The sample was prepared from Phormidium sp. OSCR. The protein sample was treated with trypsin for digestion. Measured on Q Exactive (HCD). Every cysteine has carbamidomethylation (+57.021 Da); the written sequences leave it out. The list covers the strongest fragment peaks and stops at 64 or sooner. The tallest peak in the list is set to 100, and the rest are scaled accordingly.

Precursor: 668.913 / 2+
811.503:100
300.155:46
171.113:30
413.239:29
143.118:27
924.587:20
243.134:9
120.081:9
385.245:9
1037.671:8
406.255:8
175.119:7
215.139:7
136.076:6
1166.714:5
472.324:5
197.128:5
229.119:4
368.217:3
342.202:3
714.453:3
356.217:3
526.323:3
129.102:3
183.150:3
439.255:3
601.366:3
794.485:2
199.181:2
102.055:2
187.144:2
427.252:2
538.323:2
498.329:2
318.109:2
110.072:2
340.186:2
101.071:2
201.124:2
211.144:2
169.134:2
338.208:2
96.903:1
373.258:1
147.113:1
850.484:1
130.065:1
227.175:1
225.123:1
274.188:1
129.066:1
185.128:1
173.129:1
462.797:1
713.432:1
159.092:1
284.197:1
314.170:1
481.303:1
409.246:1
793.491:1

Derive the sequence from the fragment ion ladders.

The precursor at m/z 668.913, charge 2+, has a neutral mass of 1335.811 Da.

y ladder from the C-terminus, baseline water + proton = 19.018:
y1 175.119: +156.101 = R
y2 274.188: +99.069 = V
y3 373.258: +99.070 = V
y4 472.324: +99.066 = V
y5 601.366: +129.042 = E
y6 714.453: +113.087 = L/I
y7 811.503: +97.050 = P
y8 924.587: +113.084 = L/I
y9 1037.671: +113.084 = L/I
y10 1166.714: +129.043 = E
Going from the last y ion to the whole peptide (MH+): 170.10 = a gap that may be A + V, or G + L/I (this step gives no order)

Stepping through the b ions from the N-terminus, beginning from a proton (1.007):
b2 171.113: +170.106 = a gap that may be A + V, or G + L/I (this step gives no order)
b3 300.155: +129.042 = E
b4 413.239: +113.084 = L/I
b5 526.323: +113.084 = L/I

Partial sequence: <gap 170.106>ELLPLEVVVR. L is written for L/I.

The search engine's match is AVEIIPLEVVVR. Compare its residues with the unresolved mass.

- AV: calculated 170.106, observed 170.106
Whole peptide: calculated 1335.813 Da, measured 1335.811.

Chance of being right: 0.99
Peak assignments:
102.06: imm(E)
143.12: a2
171.11: b2
175.12: y1
183.15: internal IP-28
199.18: internal II-28
201.12: internal VE-28
211.14: internal IP
215.14: internal EI-28
225.12: internal EI-18
227.18: internal II
229.12: internal VE
243.13: internal EI
274.19: y2
300.16: b3
338.21: internal EII-18
340.19: internal PLE
342.20: internal VEI
356.22: internal EII
373.26: y3
385.25: a4
406.26: y7^2
413.24: b4
427.25: internal EVVV
439.26: internal PLEV
462.80: y8^2
472.32: y4
498.33: a5
526.32: b5
538.32: internal PLEVV
601.37: y5
714.45: y6
793.49: y7-18
811.50: y7
924.59: y8
1037.67: y9
1166.71: y10